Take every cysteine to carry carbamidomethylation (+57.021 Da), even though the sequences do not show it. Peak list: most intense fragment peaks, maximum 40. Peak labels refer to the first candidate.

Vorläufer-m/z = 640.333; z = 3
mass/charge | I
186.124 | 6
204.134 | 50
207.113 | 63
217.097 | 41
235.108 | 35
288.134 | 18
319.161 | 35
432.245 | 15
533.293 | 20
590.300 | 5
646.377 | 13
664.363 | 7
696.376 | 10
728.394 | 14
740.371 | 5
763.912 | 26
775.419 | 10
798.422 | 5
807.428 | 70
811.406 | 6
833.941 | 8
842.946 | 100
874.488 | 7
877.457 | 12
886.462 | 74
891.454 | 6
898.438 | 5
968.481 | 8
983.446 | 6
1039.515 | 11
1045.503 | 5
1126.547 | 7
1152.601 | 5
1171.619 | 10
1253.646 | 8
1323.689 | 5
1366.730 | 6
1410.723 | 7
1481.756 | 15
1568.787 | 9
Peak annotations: 186.124 (y2-H2O); 204.134 (y2); 207.113 (a2); 217.097 (b2-H2O); 235.108 (b2); 288.134 (b3-H2O); 319.161 (y3); 432.245 (y4); 533.293 (y5); 646.377 (y6); 664.363 (y12++); 728.394 (y13++); 763.912 (y14++); 775.419 (y7); 798.422 (y15-H2O++); 807.428 (y15++); 833.941 (y16-H2O++); 842.946 (y16++); 874.488 (y8); 877.457 (y17-H2O++); 886.462 (y17++); 1045.503 (b10); 1171.619 (y11)
Possible identities:
- FSASAQRPAEVELTIDGK (0.99)
Modifications: none
Theoretical neutral mass: 1917.9796 Da
Bonds covered: 14 of 17
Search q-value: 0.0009
Source protein: NADH-ubiquinone oxidoreductase 78 kDa subunit, mitochondrial (CTHT_0005960, G0RYA1)
Protein positions: 31-48
Species: Chaetomium thermophilum
Specificity: one end was not made by the enzyme

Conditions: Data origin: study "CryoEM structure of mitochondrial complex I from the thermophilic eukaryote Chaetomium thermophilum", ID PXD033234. Organism(s): Thermochaetoides thermophila. The sample was digested using trypsin. Fragment spectra were generated by HCD and measured on Orbitrap Fusion Lumos.